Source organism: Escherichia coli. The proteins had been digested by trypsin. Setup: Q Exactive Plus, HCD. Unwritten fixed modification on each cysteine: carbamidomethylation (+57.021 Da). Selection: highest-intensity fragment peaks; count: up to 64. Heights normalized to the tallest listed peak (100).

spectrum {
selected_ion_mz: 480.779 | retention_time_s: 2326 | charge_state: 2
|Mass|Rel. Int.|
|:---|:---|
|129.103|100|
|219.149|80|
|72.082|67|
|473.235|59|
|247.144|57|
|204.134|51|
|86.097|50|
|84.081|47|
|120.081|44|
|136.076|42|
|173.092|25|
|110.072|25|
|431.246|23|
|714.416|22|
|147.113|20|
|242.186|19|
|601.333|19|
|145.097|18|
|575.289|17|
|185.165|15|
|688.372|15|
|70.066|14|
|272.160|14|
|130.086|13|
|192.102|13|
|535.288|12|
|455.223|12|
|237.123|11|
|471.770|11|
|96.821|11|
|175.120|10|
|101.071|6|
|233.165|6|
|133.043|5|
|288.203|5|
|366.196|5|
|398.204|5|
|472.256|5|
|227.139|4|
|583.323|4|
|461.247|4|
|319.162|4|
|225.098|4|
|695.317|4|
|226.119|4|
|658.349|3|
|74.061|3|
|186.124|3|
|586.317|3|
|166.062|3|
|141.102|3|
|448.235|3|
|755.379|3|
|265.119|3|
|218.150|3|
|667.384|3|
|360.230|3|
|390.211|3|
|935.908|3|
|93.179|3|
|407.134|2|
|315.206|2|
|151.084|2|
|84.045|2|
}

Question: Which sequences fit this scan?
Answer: VFIKPGN(+0.98)GK (0.99)

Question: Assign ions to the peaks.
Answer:
m/z 70.066: immonium P
m/z 72.082: immonium V
m/z 84.081: immonium K-NH3
m/z 86.097: immonium L/I
m/z 120.081: immonium F
m/z 129.103: y(1)-H2O
m/z 130.086: y(1)-NH3
m/z 147.113: y(1)
m/z 186.124: y(2)-H2O
m/z 204.134: y(2)
m/z 219.149: a(2)
m/z 237.123: y(5)++
m/z 242.186: internal-IK
m/z 247.144: b(2)
m/z 319.162: y(3)
m/z 360.230: b(3)
m/z 398.204: internal-KPGN(+0.98)
m/z 431.246: y(8)++
m/z 471.770: p-H2O++
m/z 473.235: y(5)
m/z 601.333: y(6)
m/z 714.416: y(7)